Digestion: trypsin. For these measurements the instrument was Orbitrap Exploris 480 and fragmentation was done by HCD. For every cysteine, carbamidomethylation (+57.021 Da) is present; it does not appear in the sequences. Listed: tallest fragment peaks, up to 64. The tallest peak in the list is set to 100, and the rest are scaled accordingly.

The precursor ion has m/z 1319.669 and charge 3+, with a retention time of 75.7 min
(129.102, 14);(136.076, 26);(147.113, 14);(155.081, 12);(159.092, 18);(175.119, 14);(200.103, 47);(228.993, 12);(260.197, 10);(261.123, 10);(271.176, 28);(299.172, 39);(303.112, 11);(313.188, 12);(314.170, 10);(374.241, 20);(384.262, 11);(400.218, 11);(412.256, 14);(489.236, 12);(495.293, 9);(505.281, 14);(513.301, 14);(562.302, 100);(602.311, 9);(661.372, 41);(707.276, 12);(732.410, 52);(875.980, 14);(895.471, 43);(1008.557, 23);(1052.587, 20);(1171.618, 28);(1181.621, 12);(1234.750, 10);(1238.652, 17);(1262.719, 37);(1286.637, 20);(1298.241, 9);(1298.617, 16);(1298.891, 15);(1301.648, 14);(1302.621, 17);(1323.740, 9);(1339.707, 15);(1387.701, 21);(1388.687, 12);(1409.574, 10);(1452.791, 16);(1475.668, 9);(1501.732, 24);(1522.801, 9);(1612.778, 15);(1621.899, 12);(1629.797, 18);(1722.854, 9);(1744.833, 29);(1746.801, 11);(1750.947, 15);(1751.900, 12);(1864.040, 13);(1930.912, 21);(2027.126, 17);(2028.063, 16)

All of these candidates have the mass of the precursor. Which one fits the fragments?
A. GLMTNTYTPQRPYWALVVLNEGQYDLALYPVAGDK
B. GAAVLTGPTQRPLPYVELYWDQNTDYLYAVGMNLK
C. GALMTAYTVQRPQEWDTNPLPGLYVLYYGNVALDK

B: GAAVLTGPTQRPLPYVELYWDQNTDYLYAVGMNLK.

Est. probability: 99%
Ion assignments: 129.102: y1-H2O, 136.076: immonium Y, 147.113: y1, 155.081: internal GP, 159.092: immonium W, 200.103: b3, 260.197: y2, 261.123: internal PY, 271.176: a4, 299.172: b4, 303.112: internal GMN, 374.241: y3, 384.262: a5, 412.256: b5, 489.236: internal PYVE, 495.293: b6-H2O, 505.281: y4, 513.301: b6, 562.302: y5, 661.372: y6, 732.410: y7, 875.980: b17++, 895.471: y8, 1008.557: y9, 1052.587: b11, 1171.618: y10, 1262.719: b13, 1286.637: y11, 1387.701: y12, 1501.732: y13, 1612.778: y14-NH3, 1621.899: b16, 1629.797: y14, 1722.854: y29++, 1744.833: y15, 1750.947: b17, 1864.040: b18, 1930.912: y16